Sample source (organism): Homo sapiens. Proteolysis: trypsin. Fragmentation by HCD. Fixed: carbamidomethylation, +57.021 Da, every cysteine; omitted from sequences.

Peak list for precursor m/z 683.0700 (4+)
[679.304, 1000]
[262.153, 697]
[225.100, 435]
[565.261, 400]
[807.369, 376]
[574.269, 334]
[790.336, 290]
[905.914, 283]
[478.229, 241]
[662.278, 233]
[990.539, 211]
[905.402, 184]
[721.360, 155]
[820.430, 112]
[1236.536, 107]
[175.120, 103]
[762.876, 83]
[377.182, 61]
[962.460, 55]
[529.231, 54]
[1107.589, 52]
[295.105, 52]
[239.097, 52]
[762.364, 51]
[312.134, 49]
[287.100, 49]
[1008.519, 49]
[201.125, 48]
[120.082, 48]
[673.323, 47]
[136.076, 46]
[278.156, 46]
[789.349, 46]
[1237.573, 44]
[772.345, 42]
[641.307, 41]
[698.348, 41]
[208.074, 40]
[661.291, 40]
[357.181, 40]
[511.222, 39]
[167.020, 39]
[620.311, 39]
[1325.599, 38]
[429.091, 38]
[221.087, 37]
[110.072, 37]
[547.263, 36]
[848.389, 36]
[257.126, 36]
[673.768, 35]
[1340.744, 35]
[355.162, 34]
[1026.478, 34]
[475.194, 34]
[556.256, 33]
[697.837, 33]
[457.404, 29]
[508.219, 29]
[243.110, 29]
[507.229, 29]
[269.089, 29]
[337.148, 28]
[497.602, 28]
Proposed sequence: SHSYVPMGHVWLEGDNLQNSTDSR 0.99
Calculated monoisotopic mass: 2728.2300 Da; Precursor mass error: +7.7 ppm; Share of listed intensity explained: 68%; Bonds covered: 16 of 23; Source protein: Mitochondrial inner membrane protease subunit 1 (IMMP1L, Q96LU5); Location: 104-127; Taxon: Homo sapiens
Fragment ions: 110.07 = Imm-H | 136.08 = Imm-Y | 175.12 = y1 | 225.10 = b2 | 243.11 = int. QN | 262.15 = y2 | 287.10 = int. GDN | 312.13 = b3 | 377.18 = y3 | 475.19 = b4 | 478.23 = y4 | 556.26 = b5-H2O | 565.26 = y5 | 574.27 = b5 | 641.31 = b11 2+ | 661.29 = y6-H2O | 662.28 = y6-NH3 | 679.30 = y6 | 697.84 = b12 2+ | 762.36 = b13 2+ | 789.35 = y7-H2O | 790.34 = y7-NH3 | 807.37 = y7 | 848.39 = b15 2+ | 905.40 = b16 2+